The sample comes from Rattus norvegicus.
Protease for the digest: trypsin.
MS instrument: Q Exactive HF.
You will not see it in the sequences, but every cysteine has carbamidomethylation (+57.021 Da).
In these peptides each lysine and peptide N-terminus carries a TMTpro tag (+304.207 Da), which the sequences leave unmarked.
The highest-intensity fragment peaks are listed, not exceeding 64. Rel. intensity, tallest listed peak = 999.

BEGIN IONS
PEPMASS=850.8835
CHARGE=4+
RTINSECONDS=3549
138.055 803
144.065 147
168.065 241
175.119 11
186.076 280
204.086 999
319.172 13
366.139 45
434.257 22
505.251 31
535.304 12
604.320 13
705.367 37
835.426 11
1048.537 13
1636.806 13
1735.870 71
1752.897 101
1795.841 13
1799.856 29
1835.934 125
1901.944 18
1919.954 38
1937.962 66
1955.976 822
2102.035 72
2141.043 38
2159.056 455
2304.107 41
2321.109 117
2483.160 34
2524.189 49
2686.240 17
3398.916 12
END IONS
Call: ETWNN[Glycan:HexNAc5Hex3Fuc1]VTVWGSR - fairly confident
Modified residues: an N-glycan of composition HexNAc5Hex3Fuc1 on N5
Molecular formula: C136[13C]7H223N25[15N]2O67
Calculated mass: 3399.5048 Da
Matched intensity: 89%
Source protein: Neurofascin (Nfasc, P97685)
Residues: 774-785
Organism: Rattus norvegicus
Neutral mass: 3399.505 Da
Residues whose order the peaks leave open: W3-N4, N5-V6, G10-S11
Fragment annotation: y1+ = 175.119, y3+ = 319.172, y4+ = 505.251, y5+ = 604.320, y6+ = 705.367, b1+ = 434.257, b2+ = 535.304, b4+ = 835.426, b6+ = 1048.537, HexNAc fragment oxonium = 138.055, HexNAc fragment oxonium = 144.065, HexNAc-2H2O oxonium = 168.065, HexNAc-H2O oxonium = 186.076, HexNAc oxonium = 204.086, HexHexNAc oxonium = 366.139, Y0+ = 1752.897, Y1+ = 1955.976, Y1+Fuc+ = 2102.035, Y2+ = 2159.056, Y3+ = 2321.109, Y4+ = 2483.160